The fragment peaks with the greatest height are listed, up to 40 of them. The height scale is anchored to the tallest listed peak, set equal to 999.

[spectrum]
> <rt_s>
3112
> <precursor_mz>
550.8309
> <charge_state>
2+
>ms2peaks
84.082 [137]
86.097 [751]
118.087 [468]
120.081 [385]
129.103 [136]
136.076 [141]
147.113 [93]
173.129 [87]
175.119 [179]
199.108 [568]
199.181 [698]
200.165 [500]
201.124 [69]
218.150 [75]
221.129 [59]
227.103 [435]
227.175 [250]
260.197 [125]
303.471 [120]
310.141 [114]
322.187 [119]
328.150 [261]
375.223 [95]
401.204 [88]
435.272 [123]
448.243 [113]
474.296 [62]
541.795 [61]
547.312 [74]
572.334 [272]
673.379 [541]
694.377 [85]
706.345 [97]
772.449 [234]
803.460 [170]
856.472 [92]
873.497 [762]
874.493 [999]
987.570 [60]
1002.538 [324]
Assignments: 147.113: y1 | 260.197: y2 | 375.223: y3 | 474.296: y4 | 803.460: y7 | 874.493: y8 | 987.570: y9 | 227.175: b2 | 129.103: y1-H2O | 856.472: y8-H2O | 199.181: a2 | 401.204: IASE internal | 84.082: imm(K-NH3) | 86.097: imm(L/I)
Best hit: LIASELVDLK
How sure: 99%
Mods: none; Theoretical neutral mass: 1099.6489 Da; Bond coverage: 7 of 9; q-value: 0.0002; Neutral mass: 1099.647 Da; Stretches of unproven order: S4-L6

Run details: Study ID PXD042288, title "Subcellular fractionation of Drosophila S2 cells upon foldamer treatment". The specimen is from Drosophila melanogaster. Conditions of this sample: material: cultured cells; medium: Schneider's Drosophila medium; time: 48 h. Digestion of the proteins employed trypsin. Data were collected with HCD fragmentation on Q Exactive HF.